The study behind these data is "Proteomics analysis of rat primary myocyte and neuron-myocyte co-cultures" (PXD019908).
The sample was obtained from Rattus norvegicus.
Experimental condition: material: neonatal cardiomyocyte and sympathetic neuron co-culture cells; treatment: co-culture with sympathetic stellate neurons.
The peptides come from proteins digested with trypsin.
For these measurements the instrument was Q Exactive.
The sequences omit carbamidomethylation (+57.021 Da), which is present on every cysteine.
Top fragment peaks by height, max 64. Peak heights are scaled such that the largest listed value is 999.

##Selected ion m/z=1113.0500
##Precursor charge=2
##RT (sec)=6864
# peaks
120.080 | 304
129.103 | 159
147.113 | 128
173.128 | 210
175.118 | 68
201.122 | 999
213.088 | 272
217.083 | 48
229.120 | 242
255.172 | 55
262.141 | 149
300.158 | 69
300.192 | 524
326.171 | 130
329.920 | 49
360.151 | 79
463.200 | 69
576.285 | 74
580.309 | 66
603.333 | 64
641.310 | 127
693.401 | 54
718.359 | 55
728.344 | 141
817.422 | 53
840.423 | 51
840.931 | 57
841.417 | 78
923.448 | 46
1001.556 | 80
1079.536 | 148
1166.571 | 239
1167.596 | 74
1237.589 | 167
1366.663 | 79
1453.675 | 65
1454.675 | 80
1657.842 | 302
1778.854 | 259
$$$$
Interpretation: SLVFPDLSEASGVDDLFQSAK
P(correct): 99%
Close rivals: none
Modified residues: none; Molecular formula: C99H153N23O35; Error: -2.0 ppm; Backbone bonds with an ion: 12 of 20; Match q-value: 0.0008; Observed mass: 2224.085 Da
Marked peaks:
120.080	imm(F)
129.103	y1-18
147.113	y1
173.128	a2
201.122	b2
213.088	int(PD)
217.083	int(SE)
229.120	int(DL)
300.192	b3
326.171	int(PDL)
580.309	y5
693.401	y6
923.448	y8
1079.536	y10
1166.571	y11
1237.589	y12
1366.663	y13
1453.675	y14
1454.675	y14+i
1778.854	y17